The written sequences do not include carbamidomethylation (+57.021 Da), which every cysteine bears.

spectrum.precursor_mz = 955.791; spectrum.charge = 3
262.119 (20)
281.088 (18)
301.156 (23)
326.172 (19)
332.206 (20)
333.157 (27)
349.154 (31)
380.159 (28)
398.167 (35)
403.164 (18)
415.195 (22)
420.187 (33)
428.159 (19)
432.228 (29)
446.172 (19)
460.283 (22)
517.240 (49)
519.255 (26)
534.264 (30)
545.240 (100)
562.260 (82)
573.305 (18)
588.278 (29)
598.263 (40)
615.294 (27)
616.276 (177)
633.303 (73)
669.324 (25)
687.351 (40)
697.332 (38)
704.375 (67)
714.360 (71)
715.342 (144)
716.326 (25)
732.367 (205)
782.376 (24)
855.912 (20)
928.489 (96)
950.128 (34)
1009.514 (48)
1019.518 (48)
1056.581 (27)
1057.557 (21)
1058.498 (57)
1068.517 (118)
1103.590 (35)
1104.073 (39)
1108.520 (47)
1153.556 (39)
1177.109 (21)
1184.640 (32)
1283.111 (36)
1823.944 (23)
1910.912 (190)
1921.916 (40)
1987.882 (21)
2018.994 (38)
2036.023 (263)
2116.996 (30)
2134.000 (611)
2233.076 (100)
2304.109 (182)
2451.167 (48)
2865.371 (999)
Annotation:
int(NF): 262.119
int(LS(+79.97)): 281.088
b4: 301.156
int(PDL): 326.172
int(NFA): 333.157
int(SNF): 349.154
b5-NH3: 398.167
b5: 415.195
int(SNFA): 420.187
y4: 460.283
a6: 534.264
b6-NH3: 545.240
b6: 562.260
b7-H2O: 615.294
b7-NH3: 616.276
b7: 633.303
a8: 704.375
b8-H2O: 714.360
b8-NH3: 715.342
b8: 732.367
y8: 928.489
prec-NH3+++: 950.128
y9: 1056.581
y20-H2O++: 1058.498
y21-NH3++: 1108.520
y23-H3PO4++: 1177.109
y11: 1184.640
y24++: 1283.111
y18-H3PO4: 1823.944
y18: 1921.916
y20-H3PO4: 2036.023
y20-NH3: 2116.996
y20: 2134.000
y21: 2233.076
y22: 2304.109
y23: 2451.167
prec: 2865.371
Likeliest peptide: GGVSNFAVPDLS(+79.97)GTNGQGAKPFSHAEIK
Est. probability: 50%
Could also be: GGVSNFAVPDLSGT(+79.97)NGQGAKPFSHAEIK (confidence 40%)
Positional isomers that this scan does not fully resolve.

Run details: Recorded for this sample: organism: Physcomitrella patens. Proteolysis was carried out with trypsin. Instrument = TripleTOF 5600.